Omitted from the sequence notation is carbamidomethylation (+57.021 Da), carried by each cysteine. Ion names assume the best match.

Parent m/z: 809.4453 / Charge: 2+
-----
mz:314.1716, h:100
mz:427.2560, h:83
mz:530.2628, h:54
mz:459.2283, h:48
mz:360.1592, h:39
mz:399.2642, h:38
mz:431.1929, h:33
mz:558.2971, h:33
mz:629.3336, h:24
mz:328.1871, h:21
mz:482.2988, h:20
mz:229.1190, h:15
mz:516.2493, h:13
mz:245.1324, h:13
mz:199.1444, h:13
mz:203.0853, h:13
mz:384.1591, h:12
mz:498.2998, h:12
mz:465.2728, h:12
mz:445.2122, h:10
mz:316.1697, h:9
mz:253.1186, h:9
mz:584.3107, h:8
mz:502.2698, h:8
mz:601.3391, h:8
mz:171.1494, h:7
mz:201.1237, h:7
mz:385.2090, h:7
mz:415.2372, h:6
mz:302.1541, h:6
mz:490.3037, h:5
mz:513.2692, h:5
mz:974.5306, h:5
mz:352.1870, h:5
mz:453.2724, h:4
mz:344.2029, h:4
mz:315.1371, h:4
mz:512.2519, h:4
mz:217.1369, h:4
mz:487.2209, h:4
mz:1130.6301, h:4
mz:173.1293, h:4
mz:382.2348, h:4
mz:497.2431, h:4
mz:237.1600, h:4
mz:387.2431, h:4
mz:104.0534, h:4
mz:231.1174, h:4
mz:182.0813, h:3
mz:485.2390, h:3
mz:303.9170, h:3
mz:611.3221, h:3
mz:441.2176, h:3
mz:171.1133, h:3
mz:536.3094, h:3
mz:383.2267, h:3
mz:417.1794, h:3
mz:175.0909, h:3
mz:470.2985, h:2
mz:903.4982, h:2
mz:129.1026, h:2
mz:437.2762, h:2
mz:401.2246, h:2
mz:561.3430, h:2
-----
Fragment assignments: 129.1026 -> y1-H2O, 173.1293 -> a2, 201.1237 -> b2, 490.3037 -> y4, 561.3430 -> y5, 903.4982 -> y9, 974.5306 -> y10, 1130.6301 -> y12
Peptide: TVSSLGVAADGVAPVFK
Reliability: 90%
Runners-up: none
Molecular formula: C73H120N18O23; Theoretical neutral mass: 1616.8774 Da; Mass error: -0.8 ppm; Share of listed intensity explained: 4%; Backbone bonds with an ion: 6 of 16; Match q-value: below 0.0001; Residues the ladder does not order: T1-V2, S3-L5, G6-V7, A9-V12, P14-K17

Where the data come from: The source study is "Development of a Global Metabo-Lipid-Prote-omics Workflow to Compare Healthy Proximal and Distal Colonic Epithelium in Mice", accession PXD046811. Source organism: Mus musculus. Sample details: genotype: wild type; health: healthy. Protease for the digest: trypsin. Mass spectrometer Q Exactive HF-X, fragmentation HCD.